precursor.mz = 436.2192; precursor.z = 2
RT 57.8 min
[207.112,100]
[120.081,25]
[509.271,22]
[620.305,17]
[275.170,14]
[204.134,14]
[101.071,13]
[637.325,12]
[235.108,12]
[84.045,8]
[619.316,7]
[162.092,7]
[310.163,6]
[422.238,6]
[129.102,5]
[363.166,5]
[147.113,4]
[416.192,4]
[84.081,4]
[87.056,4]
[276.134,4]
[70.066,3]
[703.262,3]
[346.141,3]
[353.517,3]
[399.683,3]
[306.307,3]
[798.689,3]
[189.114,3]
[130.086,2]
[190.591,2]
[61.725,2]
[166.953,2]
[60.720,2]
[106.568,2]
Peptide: SFQSFAGK
ID confidence: 0.99
Not ruled out: none in contention
Molecular formula: C40H58N10O12
Intensity explained: 86%
Cleavages seen: 6 of 7
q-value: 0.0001
Residues whose order the peaks leave open: S1-F2
Matched peaks:
| m/z | ion |
|---|---|
| 84.045 | immonium Q-NH3 |
| 84.081 | immonium K-NH3 |
| 101.071 | immonium Q |
| 120.081 | immonium F |
| 129.102 | y1-H2O |
| 130.086 | y1-NH3 |
| 147.113 | y1 |
| 204.134 | y2 |
| 207.112 | a2 |
| 235.108 | b2 |
| 275.170 | y3 |
| 276.134 | int. FQ |
| 310.163 | y6-H2O^2+ |
| 346.141 | b3-NH3 |
| 363.166 | b3 |
| 422.238 | y4 |
| 509.271 | y5 |
| 619.316 | y6-H2O |
| 620.305 | y6-NH3 |
| 637.325 | y6 |

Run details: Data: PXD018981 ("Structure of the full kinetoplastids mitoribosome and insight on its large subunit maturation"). Organisms in this study: Leishmania tarentolae and Trypanosoma cruzi cruzi. Digest: trypsin. Analysis was carried out on Q Exactive.